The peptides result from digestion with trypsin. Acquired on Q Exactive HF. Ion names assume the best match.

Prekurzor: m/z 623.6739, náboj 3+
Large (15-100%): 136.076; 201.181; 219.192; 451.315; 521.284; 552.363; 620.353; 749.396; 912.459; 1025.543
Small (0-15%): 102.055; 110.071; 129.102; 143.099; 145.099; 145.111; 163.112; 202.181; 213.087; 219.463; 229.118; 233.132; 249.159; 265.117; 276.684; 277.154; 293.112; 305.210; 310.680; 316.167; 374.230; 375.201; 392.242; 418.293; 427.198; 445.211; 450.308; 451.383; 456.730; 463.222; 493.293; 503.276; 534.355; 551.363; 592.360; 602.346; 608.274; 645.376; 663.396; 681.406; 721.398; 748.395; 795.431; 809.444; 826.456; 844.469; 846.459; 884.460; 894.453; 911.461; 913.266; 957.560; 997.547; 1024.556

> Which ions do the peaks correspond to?
imm(Y): 136.076
b4: 749.396
b5: 912.459
y2: 552.363
y1: 451.315
b6: 1025.543
b2: 521.284
b3: 620.353
y4: 844.469
y3: 681.406
internal EY: 293.112
internal EY-CO: 265.117
a5: 884.460
internal YL-CO: 249.159
imm(E): 102.055
y3-H2O: 663.396
whole tag: 305.210
internal YL: 277.154
a4: 721.398
b1: 392.242
y4-H2O: 826.456
y2++: 276.684
internal EV: 229.118
a3: 592.360
a6: 997.547
y5: 957.560
b2-H2O: 503.276
b3-H2O: 602.346
a2: 493.293
y2-H2O: 534.355
b5-H2O: 894.453

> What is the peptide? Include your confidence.
(itraq8)-SEVEYLYETK(itraq8)
How sure: 99%
Runners-up: none close

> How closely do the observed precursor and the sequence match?
Calculated m/z: 623.6749; error: -1.6 ppm.

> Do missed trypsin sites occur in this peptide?
It has none.

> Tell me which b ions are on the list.
b1, b2, b3, b4, b5 and b6.